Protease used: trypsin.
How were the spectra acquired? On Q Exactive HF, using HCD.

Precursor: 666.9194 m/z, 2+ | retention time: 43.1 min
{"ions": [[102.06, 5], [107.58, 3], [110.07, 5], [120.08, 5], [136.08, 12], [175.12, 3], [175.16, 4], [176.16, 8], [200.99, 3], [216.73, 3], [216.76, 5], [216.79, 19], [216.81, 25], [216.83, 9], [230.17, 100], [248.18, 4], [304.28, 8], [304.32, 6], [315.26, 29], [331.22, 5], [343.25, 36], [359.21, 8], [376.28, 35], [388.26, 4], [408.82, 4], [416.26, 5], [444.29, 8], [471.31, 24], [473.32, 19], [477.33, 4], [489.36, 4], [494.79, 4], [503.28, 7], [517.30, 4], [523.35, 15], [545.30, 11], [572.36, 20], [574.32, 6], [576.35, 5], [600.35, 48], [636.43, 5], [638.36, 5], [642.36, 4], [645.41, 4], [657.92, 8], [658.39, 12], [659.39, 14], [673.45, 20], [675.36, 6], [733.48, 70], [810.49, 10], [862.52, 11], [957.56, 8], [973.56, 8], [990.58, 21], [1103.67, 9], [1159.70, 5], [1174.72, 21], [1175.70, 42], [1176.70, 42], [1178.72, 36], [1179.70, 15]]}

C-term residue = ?
Lysine, written K.

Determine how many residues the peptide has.
7 amino acid residues.

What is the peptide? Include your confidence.
1. [+229.1629]-IQEPLFK[+229.1629] (very high, 99%)

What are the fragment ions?
immonium E at 102.06, immonium F at 120.08, intact tag at 230.17, a1 at 315.26, b1 at 343.25, y1 at 376.28, b2 at 471.31, y2 at 523.35, a3 at 572.36, b3 at 600.35, y3 at 636.43, precursor-H2O++ at 657.92, y4 at 733.48, b5 at 810.49, y5 at 862.52, b6 at 957.56, y6-NH3 at 973.56, y6 at 990.58

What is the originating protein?
Serine/threonine-protein phosphatase 2A 56 kDa regulatory subunit beta isoform (Ppp2r5b, Q80W83), residues 354 to 360; it is shared, with other genes numbering 1.